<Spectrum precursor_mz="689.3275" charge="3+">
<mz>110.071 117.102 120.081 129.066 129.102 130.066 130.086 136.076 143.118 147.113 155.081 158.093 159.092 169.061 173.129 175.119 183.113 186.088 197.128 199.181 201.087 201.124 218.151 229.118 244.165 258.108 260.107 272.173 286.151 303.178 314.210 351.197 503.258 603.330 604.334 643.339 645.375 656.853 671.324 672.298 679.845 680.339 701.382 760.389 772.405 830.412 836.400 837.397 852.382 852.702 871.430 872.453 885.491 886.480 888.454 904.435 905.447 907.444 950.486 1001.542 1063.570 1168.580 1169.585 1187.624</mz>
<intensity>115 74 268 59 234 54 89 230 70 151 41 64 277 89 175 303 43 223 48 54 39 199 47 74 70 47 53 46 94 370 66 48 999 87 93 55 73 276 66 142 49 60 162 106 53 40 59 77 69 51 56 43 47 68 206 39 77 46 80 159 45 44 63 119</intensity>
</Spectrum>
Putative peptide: VC[Carbamidomethyl]M[Oxidation]EETLWLQDNIRDK
ID confidence: 0.99
Mods: carbamidomethylation on C2 and oxidation on M3
Chemical formula: C87H140N24O30S2
Monoisotopic mass: 2064.9609 Da
Bond coverage: 9 of 15
Source protein: Integrin alpha-6 (ITGA6, P23229)
Residues: 600-615
Order taken from the database: V1-C2, T6-L7, N12-D15
Annotated peaks: 129.102 is y1-H2O, 130.086 is y1-NH3, 147.113 is y1, 159.092 is W immonium, 260.107 is b2, 645.375 is y5, 701.382 is y11^2+, 760.389 is y6, 830.412 is y13^2+, 871.430 is y7-NH3, 888.454 is y7, 1001.542 is y8, 1187.624 is y9

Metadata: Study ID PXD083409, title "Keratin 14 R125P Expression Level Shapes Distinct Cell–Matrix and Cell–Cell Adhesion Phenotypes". Origin (species): Homo sapiens. Cleavage enzyme: trypsin. MS/MS acquired on Q Exactive HF.